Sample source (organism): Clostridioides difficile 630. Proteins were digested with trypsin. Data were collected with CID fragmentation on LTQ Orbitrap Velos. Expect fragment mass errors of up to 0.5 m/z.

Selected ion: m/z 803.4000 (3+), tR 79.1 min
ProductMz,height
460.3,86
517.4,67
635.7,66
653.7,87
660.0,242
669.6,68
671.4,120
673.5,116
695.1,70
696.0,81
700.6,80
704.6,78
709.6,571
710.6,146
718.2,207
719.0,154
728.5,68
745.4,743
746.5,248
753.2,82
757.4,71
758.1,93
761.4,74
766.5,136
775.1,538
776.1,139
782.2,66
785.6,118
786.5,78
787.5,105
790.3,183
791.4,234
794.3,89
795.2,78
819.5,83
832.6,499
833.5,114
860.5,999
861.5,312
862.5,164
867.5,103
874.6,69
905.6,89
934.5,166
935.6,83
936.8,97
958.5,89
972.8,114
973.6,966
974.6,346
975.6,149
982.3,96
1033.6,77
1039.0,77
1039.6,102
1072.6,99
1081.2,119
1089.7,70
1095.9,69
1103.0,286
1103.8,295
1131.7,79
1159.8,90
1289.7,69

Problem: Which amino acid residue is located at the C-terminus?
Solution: Lysine [K].

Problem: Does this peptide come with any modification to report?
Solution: No.

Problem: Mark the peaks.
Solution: 517.4 is y5, 745.4 is y7 +PM, 860.5 is y8 +D, 973.6 is y9 +I, 1072.6 is y10 +V, 1159.8 is y11 +S, 460.3 is b4, 874.6 is b7 +PMW, 775.1 is b13++, 832.6 is b14++ +D, 982.3 is b17++ +PMA, 1131.7 is b20++ +NQG, 728.5 is y7-NH3, 1289.7 is y12-NH3, 671.4 is b6-NH3, 660.0 is b11-H2O++, 709.6 is b12-H2O++, 746.5 is y7 isotope, 861.5 is y8 isotope, 974.6 is y9 isotope

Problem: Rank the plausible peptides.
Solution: TMVKPMWDLFSVIDPMANQGK (99%)

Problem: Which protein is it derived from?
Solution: Anaerobic nitric oxide reductase flavorubredoxin (FlRd) (FlavoRb) (norV, Q18B19), residues 317 to 337.

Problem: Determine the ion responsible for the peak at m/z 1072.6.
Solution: m/z 1072.6, ion y10, the last 10 residues (VIDPMANQGK), charge 1+.